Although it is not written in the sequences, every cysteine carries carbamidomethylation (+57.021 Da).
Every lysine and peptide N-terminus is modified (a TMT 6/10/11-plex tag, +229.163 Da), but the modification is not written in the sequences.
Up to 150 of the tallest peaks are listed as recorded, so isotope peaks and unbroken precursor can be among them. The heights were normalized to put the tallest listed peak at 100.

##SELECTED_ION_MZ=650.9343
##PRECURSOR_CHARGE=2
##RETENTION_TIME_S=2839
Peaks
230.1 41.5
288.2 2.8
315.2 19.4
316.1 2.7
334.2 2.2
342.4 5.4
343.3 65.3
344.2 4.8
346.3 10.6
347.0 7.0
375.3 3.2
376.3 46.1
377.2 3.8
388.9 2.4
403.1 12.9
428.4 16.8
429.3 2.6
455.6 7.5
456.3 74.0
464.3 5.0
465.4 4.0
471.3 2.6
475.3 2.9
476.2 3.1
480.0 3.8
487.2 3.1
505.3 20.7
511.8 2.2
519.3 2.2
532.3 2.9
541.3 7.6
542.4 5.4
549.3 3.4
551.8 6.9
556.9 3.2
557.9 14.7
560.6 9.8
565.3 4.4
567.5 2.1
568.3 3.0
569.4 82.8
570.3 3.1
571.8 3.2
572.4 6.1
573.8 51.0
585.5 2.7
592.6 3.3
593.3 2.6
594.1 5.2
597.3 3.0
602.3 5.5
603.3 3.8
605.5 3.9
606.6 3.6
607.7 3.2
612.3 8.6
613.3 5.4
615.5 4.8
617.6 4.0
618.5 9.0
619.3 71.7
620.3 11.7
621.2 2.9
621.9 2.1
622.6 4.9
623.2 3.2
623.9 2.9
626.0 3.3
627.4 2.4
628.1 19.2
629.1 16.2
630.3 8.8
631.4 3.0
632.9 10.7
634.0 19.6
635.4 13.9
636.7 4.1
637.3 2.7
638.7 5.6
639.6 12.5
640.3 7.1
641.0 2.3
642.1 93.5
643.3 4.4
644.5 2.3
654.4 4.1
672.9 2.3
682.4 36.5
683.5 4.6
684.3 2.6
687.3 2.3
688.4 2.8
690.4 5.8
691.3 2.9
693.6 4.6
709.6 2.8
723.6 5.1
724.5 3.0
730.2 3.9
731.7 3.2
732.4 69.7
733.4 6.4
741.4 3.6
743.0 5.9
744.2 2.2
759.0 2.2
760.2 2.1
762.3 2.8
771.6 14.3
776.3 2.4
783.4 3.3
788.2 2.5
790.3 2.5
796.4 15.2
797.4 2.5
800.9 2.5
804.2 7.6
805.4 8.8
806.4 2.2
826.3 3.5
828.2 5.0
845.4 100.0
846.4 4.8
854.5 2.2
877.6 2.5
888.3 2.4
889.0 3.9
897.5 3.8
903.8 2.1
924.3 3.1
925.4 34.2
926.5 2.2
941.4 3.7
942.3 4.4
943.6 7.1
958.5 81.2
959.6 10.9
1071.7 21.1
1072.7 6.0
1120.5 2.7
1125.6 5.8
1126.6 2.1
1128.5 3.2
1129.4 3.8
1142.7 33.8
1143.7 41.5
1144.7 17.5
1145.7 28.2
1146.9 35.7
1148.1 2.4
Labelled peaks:
| m/z | ion |
|---|---|
| 376.3 | y1 +K |
| 505.3 | y2 +E |
| 619.3 | y3 +N |
| 732.4 | y4 +L |
| 845.4 | y5 +L |
| 958.5 | y6 +I |
| 343.3 | b1 +L |
| 456.3 | b2 +I |
| 569.4 | b3 +L |
| 682.4 | b4 +L |
| 796.4 | b5 +N |
| 925.4 | b6 +E |
| 315.2 | a1 |
| 428.4 | a2 |
| 541.3 | a3 |
| 642.1 | precursor-H2O 2+ |
| 377.2 | y1 isotope |
| 570.3 | b3 isotope |
| 620.3 | y3 isotope |
| 683.5 | b4 isotope |
| 733.4 | y4 isotope |
| 797.4 | b5 isotope |
| 846.4 | y5 isotope |
| 926.5 | b6 isotope |
| 959.6 | y6 isotope |
Candidate sequences:
- LILLNEK (very likely, 85%)
- LILINEK (long shot, 15%)
I/L variants: identical fragment masses.
PTMs: only the fixed ones; Molecular formula: C55[13C]8H111N11[15N]2O15; Matched intensity: 52%; Bonds covered: 6 of 6

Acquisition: The biological material was derived from Mus musculus. Liver proteomes from male and female mice of 58 Collaborative Cross inbred strains were profiled to study genetic and sex regulation of protein abundance and map protein QTLs. Samples were multiplexed in twelve TMT11plex sets with a pooled reference channel, each fractionated before LC-MS/MS. Experimental condition: material: liver; strain: Collaborative Cross inbred strains (mixed); mixed: 10 Collaborative Cross mice of both sexes plus pooled reference channel. Enzymatic digestion was performed using trypsin. Fragmentation: CID; instrument: Orbitrap Fusion Lumos. MS2 resolution: low (0.5 m/z tolerance).